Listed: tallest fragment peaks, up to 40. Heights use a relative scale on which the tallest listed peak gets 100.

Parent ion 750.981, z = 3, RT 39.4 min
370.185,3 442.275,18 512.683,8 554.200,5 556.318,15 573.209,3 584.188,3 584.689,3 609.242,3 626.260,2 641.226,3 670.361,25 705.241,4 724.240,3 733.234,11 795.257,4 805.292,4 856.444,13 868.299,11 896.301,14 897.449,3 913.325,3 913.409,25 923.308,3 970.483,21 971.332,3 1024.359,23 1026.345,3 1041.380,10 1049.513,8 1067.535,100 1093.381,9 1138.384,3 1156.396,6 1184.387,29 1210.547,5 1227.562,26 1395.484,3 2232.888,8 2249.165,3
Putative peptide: TSC[+57.0215]HSC[+57.0215]YQC[+57.0215]PGGWNNPIGR
Confidence: firm, 99%
Elemental formula: C92H135N31O30S3
Bond coverage: 10 of 18
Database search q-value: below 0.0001
Measured neutral mass: 2249.921 Da
What each peak is:
370.185,3 [?] 442.275,18 [y4] 512.683,8 [b8++] 554.200,5 [?] 556.318,15 [y5] 573.209,3 [b5] 584.188,3 [b9-NH3++] 584.689,3 [b9-NH3++ M+1] 609.242,3 [?] 626.260,2 [?] 641.226,3 [b10++] 670.361,25 [y6] 705.241,4 [a6] 724.240,3 [?] 733.234,11 [b6] 795.257,4 [?] 805.292,4 [?] 856.444,13 [y7] 868.299,11 [a7] 896.301,14 [b7] 897.449,3 [?] 913.325,3 [?] 913.409,25 [?] 923.308,3 [?] 970.483,21 [y9] 971.332,3 [?] 1024.359,23 [b8] 1026.345,3 [?] 1041.380,10 [?] 1049.513,8 [?] 1067.535,100 [y10] 1093.381,9 [?] 1138.384,3 [?] 1156.396,6 [a9] 1184.387,29 [b9] 1210.547,5 [y11-NH3] 1227.562,26 [y11] 1395.484,3 [b12] 2232.888,8 [?] 2249.165,3 [?]

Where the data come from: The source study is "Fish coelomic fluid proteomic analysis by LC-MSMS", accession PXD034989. Digested with trypsin. These spectra were measured on timsTOF Pro.